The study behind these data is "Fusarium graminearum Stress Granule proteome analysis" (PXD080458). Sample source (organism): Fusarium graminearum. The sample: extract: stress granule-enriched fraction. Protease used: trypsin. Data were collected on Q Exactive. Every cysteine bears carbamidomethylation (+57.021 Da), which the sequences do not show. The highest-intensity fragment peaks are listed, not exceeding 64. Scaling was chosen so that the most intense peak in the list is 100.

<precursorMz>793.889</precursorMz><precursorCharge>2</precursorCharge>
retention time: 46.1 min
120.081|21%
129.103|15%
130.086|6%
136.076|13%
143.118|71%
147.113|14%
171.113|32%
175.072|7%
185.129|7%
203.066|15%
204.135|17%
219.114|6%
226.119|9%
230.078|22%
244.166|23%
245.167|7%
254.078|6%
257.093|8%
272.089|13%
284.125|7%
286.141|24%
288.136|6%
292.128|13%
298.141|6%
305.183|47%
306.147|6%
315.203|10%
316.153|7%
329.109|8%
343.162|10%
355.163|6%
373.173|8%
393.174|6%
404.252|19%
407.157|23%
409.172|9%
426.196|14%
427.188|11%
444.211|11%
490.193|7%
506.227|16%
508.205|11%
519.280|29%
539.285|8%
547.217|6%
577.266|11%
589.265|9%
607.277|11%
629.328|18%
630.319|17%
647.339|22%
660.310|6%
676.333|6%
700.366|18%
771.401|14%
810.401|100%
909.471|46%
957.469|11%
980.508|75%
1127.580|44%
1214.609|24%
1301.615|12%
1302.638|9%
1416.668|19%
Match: GIN(+0.98)SSFAVYQDVTGK
Estimated confidence: very high, 99%
Modifications: deamidation on N3; Calculated mass: 1585.7624 Da; Intensity explained: 73%; Protein match: Ketol-acid reductoisomerase, mitochondrial (FUG_LOCUS35183, A0A4E9E472); Residues: 235-249; Order not fixed by the main ion series: G1-I2
Matched peaks:
y7 810.401
y9 980.508
a2 143.118
y3 305.183
y8 909.471
y10 1127.580
b2 171.113
y5 519.280
y11 1214.609
b3 286.141
int(YQD) 407.157
y6 647.339
Imm-F 120.081
y4 404.252
y13 1416.668
y6-H2O 629.328
y2 204.135
int(VYQD) 506.227
int(N(+0.98)S) 203.066
y1-H2O 129.103
y1 147.113
Imm-Y 136.076
int(YQ) 292.128
int(QDVT) 444.211
b6 607.277
int(QDV) 343.162
b6-H2O 589.265
b4 373.173
int(SS) 175.072
int(IN(+0.98)S) 316.153
int(SFA) 306.147
y1-NH3 130.086
int(FA) 219.114
b4-H2O 355.163
int(SFA-H2O) 288.136
int(IN(+0.98)S-H2O) 298.141